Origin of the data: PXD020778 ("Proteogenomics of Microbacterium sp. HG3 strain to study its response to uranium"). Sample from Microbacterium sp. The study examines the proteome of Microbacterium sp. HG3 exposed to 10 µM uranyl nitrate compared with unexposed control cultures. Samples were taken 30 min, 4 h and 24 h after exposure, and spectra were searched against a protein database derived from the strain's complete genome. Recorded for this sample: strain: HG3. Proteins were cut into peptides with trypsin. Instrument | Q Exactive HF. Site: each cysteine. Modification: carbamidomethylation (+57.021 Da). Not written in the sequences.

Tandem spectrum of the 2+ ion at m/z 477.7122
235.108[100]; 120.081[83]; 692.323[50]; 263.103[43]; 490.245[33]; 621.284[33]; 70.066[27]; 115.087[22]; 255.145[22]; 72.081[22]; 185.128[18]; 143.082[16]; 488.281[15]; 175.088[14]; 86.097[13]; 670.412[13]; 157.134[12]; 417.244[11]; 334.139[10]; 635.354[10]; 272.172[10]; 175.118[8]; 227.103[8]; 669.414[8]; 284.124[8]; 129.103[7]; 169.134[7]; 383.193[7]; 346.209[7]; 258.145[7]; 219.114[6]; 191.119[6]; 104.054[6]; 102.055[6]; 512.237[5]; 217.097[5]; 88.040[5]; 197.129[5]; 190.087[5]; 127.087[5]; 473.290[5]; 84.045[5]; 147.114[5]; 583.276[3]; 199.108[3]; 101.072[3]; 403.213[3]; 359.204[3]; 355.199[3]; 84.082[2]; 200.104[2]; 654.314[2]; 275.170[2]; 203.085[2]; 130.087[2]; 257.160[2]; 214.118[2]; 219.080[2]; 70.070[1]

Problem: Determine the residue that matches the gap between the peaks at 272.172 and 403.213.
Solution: Between the peaks lies a gap of 131.041, matching methionine (M), for which the residue mass is 131.040.

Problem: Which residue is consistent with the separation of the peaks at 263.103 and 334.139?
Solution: The step is 71.036; alanine (A) has residue mass 71.037 and matches it.

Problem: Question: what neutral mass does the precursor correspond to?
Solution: Multiplying (m/z − 1.00728) by 2 gives a neutral mass of 953.410 Da.

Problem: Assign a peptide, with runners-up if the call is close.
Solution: DFAMSMPR
ID confidence: very high

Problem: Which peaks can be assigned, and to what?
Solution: 70.066 P immonium, 88.040 a1, 104.054 M immonium, 120.081 F immonium, 175.118 y1, 191.119 internal FA-CO, 203.085 internal AM, 219.080 internal MS, 219.114 internal FA, 235.108 a2, 255.145 y2-NH3, 263.103 b2, 272.172 y2, 334.139 b3, 403.213 y3, 490.245 y4, 621.284 y5, 692.323 y6

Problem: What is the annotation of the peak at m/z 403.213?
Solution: m/z 403.213, ion y3, the last 3 residues (MPR), charge 1+.

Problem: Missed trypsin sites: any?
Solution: No missed sites.

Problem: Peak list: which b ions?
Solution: b2 and b3.